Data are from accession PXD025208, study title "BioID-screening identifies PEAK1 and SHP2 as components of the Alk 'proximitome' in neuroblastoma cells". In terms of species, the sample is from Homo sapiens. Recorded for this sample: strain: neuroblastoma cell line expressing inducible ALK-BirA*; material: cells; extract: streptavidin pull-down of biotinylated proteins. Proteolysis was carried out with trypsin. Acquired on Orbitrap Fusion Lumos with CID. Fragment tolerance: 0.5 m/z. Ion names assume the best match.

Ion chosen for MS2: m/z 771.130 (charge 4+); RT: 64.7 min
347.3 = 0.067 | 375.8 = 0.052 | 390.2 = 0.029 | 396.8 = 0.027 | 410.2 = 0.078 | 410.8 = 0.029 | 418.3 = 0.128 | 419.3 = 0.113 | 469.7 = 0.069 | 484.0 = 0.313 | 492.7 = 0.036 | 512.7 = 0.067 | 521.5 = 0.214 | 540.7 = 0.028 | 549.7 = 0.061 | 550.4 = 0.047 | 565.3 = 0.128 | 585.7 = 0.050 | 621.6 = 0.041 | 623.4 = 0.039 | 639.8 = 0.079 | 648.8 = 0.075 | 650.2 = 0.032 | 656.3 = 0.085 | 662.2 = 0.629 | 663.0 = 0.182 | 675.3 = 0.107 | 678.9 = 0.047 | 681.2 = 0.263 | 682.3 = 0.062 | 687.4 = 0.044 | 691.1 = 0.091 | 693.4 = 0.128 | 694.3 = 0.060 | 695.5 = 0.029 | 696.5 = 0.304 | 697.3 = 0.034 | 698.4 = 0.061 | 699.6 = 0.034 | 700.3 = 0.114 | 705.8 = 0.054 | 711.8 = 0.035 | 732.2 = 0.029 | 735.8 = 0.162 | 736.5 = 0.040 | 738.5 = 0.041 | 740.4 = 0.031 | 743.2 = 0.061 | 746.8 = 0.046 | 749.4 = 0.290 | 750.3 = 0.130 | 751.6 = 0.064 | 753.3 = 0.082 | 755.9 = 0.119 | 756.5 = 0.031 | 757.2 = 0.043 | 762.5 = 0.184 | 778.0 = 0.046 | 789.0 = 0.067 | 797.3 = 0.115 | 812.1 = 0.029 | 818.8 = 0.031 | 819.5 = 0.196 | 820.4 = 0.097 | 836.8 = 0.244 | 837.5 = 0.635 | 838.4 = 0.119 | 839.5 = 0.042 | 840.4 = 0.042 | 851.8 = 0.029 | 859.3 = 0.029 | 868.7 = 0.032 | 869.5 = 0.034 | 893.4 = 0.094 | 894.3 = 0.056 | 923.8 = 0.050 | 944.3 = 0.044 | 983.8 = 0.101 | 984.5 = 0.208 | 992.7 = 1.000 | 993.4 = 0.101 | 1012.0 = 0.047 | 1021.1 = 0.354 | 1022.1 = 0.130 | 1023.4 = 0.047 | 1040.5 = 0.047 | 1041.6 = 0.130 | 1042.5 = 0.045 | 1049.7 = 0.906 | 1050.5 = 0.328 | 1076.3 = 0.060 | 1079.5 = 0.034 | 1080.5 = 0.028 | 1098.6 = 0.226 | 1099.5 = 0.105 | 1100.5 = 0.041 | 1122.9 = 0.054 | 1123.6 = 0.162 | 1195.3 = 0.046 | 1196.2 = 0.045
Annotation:
418.3,b1
565.3,b2
662.2,y16+++
681.2,y17+++
693.4,b3
694.3,b3 iso1
700.3,y18+++
797.3,y21+++
819.5,b5-H2O
820.4,b5-H2O iso1
836.8,y13++
837.5,b5
838.4,b5 iso1
869.5,y7
893.4,y14++
984.5,b6
992.7,y16++
1021.1,y17++
1041.6,b7
1042.5,b7 iso1
1049.7,y18++
1098.6,b8
1099.5,b8 iso1
Proposed sequence: [TMTpro]-IFQGSFGGPTLYENPHYQSPNMHR [very strong]
PTMs: a TMTpro tag on the N-terminus; Elemental formula: C133[13C]7H202N36[15N]2O39S; Calculated mass: 3080.4888 Da; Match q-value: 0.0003; Organism: Homo sapiens; Observed mass: 3080.491 Da; Stretches of unproven order: G4-S5, P9-T10, Y12-Y17, Q18-R24